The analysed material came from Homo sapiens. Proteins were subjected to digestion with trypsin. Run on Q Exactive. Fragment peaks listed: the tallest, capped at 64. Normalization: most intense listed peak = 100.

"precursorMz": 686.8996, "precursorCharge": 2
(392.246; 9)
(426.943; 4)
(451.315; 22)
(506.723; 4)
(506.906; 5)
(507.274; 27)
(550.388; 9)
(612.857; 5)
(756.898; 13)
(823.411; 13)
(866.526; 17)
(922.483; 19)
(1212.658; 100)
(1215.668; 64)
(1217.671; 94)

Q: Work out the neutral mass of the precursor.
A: 1371.785 Da, obtained as 2 × (m/z − 1.00728).

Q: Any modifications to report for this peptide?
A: Yes. What should be reported: a TMTpro tag on the N-terminus and a TMTpro tag on K7.

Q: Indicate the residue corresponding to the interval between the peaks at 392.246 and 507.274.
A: Gap of 115.028 observed, consistent with residue mass 115.027 for aspartate (D).

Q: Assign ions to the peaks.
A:
451.315	y1
550.388	y2
866.526	y5
392.246	b1
507.274	b2
823.411	b5
922.483	b6

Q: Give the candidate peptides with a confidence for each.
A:
  [TMTpro]-SDTSQVK[TMTpro] (prob. 0.99)

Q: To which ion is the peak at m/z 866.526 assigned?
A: The ion y5 gives the peak at m/z 866.526; it corresponds to the last 5 residues (TSQVK), charge 1+.